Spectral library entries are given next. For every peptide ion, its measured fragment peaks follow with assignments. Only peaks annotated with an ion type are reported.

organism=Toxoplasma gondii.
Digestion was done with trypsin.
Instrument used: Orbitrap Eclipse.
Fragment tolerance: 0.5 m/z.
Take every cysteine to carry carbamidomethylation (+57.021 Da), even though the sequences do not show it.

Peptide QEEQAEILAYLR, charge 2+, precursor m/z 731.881
-----
peak 136.0 I=3198 [imm Y]
peak 175.2 I=5127 [y1]
peak 240.2 I=3350 [b2-H2O]
peak 258.1 I=2468 [b2]
peak 369.2 I=2515 [b3-H2O]
peak 370.2 I=2766 [b3-NH3]
peak 498.2 I=2900 [b4-NH3]
peak 522.2 I=3057 [y4]
peak 569.2 I=2549 [b5-NH3]
peak 603.3 I=2966 [y10++]
peak 635.5 I=3118 [y5]
peak 697.4 I=2581 [b6-H2O]
peak 723.2 I=10000 [p-H2O++]
peak 748.5 I=4880 [y6]
peak 877.6 I=4934 [y7]
peak 878.6 I=2751 [y7 isotope]
peak 948.6 I=5791 [y8]
peak 1205.8 I=2517 [y10]
-----
Conf.: 99%

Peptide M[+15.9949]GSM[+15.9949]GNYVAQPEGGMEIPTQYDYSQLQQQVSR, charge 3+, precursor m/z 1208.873
-----
peak 175.1 I=3391 [y1]
peak 262.2 I=4993 [y2]
peak 489.3 I=4316 [y4]
peak 617.4 I=5352 [y5]
peak 745.5 I=7769 [y6]
peak 746.4 I=4077 [y6 isotope]
peak 773.3 I=4377 [b7]
peak 858.6 I=5991 [y7]
peak 872.4 I=3604 [b8]
peak 943.5 I=4385 [b9]
peak 986.7 I=4636 [y8]
peak 1071.6 I=7451 [b10]
peak 1072.6 I=3816 [b10 isotope]
peak 1073.6 I=10000 [y9]
peak 1074.7 I=6147 [y9 isotope]
peak 1236.7 I=6133 [y10]
peak 1237.8 I=5137 [y10 isotope]
peak 1351.8 I=5820 [y11]
peak 1352.7 I=5220 [y11 isotope]
peak 1514.8 I=5059 [y12]
peak 1515.9 I=5200 [y12 isotope]
peak 1841.0 I=9800 [y15]
peak 1842.0 I=9336 [y15 isotope]
-----
Conf.: 99%

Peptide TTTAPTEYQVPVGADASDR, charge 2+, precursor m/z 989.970
-----
peak 175.1 I=2661 [y1 or a2]
peak 286.2 I=1815 [b3-H2O]
peak 357.2 I=1234 [b4-H2O]
peak 375.2 I=1487 [b4]
peak 448.3 I=1788 [y4]
peak 563.4 I=1277 [y5]
peak 691.4 I=1288 [y7]
peak 803.0 I=1033 [y15++]
peak 887.5 I=10000 [y9]
peak 888.5 I=4426 [y9 isotope]
peak 981.3 I=1737 [p-H2O++]
peak 986.6 I=2137 [y10]
peak 987.6 I=1385 [y10 isotope]
peak 1114.6 I=1328 [y11]
peak 1277.8 I=1729 [y12]
peak 1278.7 I=1473 [y12 isotope]
peak 1507.9 I=1023 [y14]
peak 1604.8 I=1820 [y15]
peak 1605.8 I=2017 [y15 isotope]
-----
Conf.: 99%

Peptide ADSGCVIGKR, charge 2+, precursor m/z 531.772
-----
peak 158.1 I=711 [y1-NH3]
peak 175.1 I=10000 [y1]
peak 187.1 I=496 [b2]
peak 256.2 I=792 [b3-H2O]
peak 360.3 I=1036 [y3]
peak 395.5 I=615 [y7++]
peak 439.0 I=2164 [y8++]
peak 473.4 I=1285 [y4]
peak 496.5 I=812 [y9++]
peak 523.1 I=2240 [p-H2O++]
peak 572.4 I=926 [y5]
peak 789.5 I=592 [y7]
peak 876.6 I=703 [y8]
-----
Conf.: 99%

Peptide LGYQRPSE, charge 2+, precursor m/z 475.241
-----
peak 136.1 I=4749 [imm Y]
peak 171.0 I=1292 [b2]
peak 332.2 I=1029 [y3]
peak 390.4 I=571 [y6++]
peak 471.3 I=718 [y4-NH3]
peak 488.3 I=2123 [y4]
peak 489.2 I=378 [y4 isotope]
peak 599.3 I=779 [y5-NH3]
peak 616.4 I=3662 [y5]
peak 617.4 I=1064 [y5 isotope]
peak 618.4 I=687 [b5]
peak 779.5 I=3418 [y6]
peak 780.5 I=1165 [y6 isotope]
peak 819.4 I=500 [y7-NH3]
peak 836.6 I=10000 [y7]
peak 837.5 I=4714 [y7 isotope]
-----
Conf.: 99%